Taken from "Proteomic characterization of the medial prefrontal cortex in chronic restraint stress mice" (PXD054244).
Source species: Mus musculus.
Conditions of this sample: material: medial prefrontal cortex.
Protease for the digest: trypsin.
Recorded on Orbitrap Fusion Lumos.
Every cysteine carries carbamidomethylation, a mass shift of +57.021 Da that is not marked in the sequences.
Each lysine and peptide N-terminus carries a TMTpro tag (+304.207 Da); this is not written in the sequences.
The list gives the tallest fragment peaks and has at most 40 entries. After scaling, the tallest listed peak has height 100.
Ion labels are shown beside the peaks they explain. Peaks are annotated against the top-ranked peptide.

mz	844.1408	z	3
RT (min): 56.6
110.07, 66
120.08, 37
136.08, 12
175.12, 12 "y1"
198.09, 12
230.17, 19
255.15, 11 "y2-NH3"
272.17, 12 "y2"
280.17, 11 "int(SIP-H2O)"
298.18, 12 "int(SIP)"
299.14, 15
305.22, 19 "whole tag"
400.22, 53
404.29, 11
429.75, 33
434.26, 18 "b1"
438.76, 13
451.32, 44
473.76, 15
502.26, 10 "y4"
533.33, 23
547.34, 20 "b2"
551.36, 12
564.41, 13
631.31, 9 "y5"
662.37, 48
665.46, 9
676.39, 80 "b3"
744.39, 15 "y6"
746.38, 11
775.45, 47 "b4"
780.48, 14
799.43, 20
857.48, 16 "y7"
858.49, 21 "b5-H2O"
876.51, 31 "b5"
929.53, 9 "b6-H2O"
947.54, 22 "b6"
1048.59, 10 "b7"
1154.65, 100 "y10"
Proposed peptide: EIEVTATQSIPSLLLEETPR
Match confidence: 99%
Formula: C105[13C]7H189N25[15N]2O38
Precursor mass error: +5.7 ppm
Bonds covered: 14 of 19
Precursor neutral mass: 2529.401 Da